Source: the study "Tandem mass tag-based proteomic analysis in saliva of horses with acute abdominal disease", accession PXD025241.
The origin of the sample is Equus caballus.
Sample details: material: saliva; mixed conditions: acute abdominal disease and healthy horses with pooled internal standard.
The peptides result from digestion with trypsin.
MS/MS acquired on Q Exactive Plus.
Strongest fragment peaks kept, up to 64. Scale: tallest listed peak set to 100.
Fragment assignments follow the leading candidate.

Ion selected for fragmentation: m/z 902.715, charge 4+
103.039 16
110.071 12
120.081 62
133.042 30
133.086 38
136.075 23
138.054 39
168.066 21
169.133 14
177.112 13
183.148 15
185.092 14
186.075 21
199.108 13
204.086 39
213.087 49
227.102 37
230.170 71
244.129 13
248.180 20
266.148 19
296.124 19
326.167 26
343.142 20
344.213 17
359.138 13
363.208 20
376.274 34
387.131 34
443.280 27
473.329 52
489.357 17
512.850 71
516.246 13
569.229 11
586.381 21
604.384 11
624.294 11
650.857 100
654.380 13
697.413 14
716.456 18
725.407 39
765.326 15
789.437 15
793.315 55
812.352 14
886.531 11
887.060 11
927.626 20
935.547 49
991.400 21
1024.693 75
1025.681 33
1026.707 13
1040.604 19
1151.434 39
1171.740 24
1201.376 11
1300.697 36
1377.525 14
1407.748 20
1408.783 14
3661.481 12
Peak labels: 376.274 y1, 473.329 y2, 927.626 y4, 1024.693 y5, 512.850 y5++, 1171.740 y6, 586.381 y6++, 716.456 y8++, 886.531 y12++, 793.315 b5, 991.400 b7, 1151.434 b8, 1377.525 b10, 1300.697 y19-NH3++, 244.129 int(SVG), 359.138 int(C[Carbamidomethyl]PT), 387.131 int(C[Carbamidomethyl]PE), 120.081 immonium F, 133.042 immonium C(cam), 230.170 whole tag
Candidate sequences:
1. [TMT6plex]-EC[Carbamidomethyl]GGC[Carbamidomethyl]PTC[Carbamidomethyl]PEC[Carbamidomethyl]LSVGPSVFIFPPK[TMT6plex]PK[TMT6plex] (90%)
Theoretical neutral mass: 3606.8316 Da
Backbone bonds with an ion: 11 of 25
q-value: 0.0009
Observed mass: 3606.831 Da
Residues whose order the peaks leave open: E1-C5, P6-T7, P9-E10, C11-V14, G15-V18, F19-I20, P23-K24